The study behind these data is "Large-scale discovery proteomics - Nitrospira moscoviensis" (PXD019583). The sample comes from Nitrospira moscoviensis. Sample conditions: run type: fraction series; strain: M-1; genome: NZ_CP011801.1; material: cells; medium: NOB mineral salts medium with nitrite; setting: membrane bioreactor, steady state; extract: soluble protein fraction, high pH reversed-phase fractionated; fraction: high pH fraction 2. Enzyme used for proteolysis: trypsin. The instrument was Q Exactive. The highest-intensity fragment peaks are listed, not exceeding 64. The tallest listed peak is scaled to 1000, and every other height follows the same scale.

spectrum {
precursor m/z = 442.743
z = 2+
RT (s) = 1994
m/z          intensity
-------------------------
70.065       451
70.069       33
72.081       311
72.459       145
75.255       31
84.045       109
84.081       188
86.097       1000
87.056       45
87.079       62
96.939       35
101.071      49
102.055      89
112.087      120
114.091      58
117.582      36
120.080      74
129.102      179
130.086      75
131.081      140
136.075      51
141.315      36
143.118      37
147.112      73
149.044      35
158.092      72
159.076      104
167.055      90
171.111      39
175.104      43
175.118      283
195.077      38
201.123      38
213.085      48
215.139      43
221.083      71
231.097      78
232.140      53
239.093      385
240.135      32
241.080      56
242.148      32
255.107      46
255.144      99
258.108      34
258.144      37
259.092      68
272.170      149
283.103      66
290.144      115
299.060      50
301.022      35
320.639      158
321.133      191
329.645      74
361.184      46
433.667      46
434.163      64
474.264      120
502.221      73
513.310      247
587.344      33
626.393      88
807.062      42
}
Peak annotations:
| m/z | ion |
|---|---|
| 86.097 | immonium L/I |
| 70.065 | immonium P |
| 175.118 | y_1 |
| 513.310 | y_5 |
| 272.170 | y_2 |
| 112.087 | immonium R-NH3 |
| 84.045 | immonium E-H2O |
| 255.144 | y_2-NH3 |
| 102.055 | a_1 |
| 626.393 | y_6 |
| 231.097 | a_2 |
| 158.092 | y_1-NH3 |
| 259.092 | b_2 |
| 241.080 | b_2-H2O |
| 242.148 | internal-IAG |
Putative peptide: EEIAGIPR (confidence 85%)
Modifications: none
Chemical formula: C38H65N11O13
Explained intensity: 43%
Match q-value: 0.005
Organism: Nitrospira moscoviensis
Order not fixed by the main ion series: A4-I6